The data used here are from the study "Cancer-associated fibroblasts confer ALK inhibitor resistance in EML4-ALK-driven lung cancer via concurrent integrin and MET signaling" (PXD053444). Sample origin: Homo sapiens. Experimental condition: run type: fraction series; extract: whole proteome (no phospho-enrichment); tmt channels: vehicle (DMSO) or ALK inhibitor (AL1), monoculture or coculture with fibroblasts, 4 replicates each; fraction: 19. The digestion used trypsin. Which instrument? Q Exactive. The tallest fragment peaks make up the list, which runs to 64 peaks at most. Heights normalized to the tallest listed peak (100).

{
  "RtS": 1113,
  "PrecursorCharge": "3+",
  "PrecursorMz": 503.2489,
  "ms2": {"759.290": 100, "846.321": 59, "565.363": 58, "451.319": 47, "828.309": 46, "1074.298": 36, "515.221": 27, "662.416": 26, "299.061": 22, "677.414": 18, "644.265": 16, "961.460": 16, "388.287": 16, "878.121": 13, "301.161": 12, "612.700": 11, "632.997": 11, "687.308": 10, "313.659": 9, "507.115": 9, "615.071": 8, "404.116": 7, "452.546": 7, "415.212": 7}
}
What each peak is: 451.319 [y1]; 515.221 [b4]; 565.363 [y2]; 644.265 [b5]; 662.416 [y3]; 759.290 [b6]; 828.309 [b7-H2O]; 846.321 [b7]
Best hit: RNEDEDSPNK(+304.21)
Match confidence: 99%
Chemical formula: C54[13C]7H99N17[15N]2O25 | Theoretical neutral mass: 1506.7235 Da | Error: +0.9 ppm | Intensity explained: 64% | Bond coverage: 6 of 9 | Protein: Large ribosomal subunit protein eL31 (RPL31, P62899) | Residues: 92-101 | Taxon: Homo sapiens | Precursor neutral mass: 1506.725 Da